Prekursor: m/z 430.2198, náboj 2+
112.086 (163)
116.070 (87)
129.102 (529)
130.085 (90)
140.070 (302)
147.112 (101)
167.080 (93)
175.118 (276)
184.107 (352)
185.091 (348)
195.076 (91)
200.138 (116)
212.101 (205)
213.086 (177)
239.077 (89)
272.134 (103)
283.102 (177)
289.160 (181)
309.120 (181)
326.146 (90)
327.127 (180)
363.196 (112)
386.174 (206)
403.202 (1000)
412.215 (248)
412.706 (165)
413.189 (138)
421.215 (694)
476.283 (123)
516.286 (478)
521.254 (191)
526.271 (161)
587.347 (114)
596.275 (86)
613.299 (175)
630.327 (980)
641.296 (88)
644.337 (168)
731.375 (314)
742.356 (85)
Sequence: QTNINNR
How sure: 0.99
Competing matches: n/a
PTMs: none | Elemental formula: C33H58N14O13 | Calculated mass: 858.4308 Da | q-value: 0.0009 | Observed mass: 858.425 Da | Residues whose order the peaks leave open: none
Fragment matches:
- 112.086: immonium R-NH3
- 175.118: y1
- 212.101: b2-H2O
- 213.086: b2-NH3
- 272.134: y2-NH3
- 289.160: y2
- 326.146: b3-H2O
- 327.127: b3-NH3
- 386.174: y3-NH3
- 403.202: y3
- 421.215: prec-H2O++
- 516.286: y4
- 613.299: y5-NH3
- 630.327: y5
- 731.375: y6

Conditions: The protease here was trypsin. Acquisition details: instrument Orbitrap Exploris 480, fragmentation HCD.